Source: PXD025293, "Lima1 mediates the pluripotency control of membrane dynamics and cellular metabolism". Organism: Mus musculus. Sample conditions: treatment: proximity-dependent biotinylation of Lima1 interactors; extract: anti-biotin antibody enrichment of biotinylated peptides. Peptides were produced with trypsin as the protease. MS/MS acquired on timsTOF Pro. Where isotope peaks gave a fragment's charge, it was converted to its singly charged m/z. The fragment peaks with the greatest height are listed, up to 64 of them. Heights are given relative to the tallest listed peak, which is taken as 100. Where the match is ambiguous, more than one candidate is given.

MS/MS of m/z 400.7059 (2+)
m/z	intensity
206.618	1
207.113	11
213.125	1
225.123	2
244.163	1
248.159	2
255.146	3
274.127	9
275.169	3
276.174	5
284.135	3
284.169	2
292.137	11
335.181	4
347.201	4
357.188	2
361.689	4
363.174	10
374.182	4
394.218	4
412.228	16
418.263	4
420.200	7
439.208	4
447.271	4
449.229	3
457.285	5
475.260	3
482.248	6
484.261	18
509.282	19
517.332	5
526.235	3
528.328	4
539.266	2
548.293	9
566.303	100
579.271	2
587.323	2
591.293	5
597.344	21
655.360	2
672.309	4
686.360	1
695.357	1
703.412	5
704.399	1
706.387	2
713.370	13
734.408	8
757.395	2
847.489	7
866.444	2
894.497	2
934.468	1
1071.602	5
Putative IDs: {"SFGPHAGK": "99%"}
Modifications: none
Formula: C36H53N11O10
Calculated mass: 799.3977 Da
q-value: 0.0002
Termini: one end was not made by the enzyme
Residues the ladder does not order: A6-K8
Assigned peaks: y3 (275.169), y4 (412.228), y4^2 (206.618), y5 (509.282), y5^2 (255.146), y6 (566.303), y7 (713.370), y7^2 (357.188), b5 (526.235), y4-H2O (394.218), b6-H2O (579.271), a2 (207.113), int. GPH (292.137), int. GPHA (363.174), int. FGPH (439.208)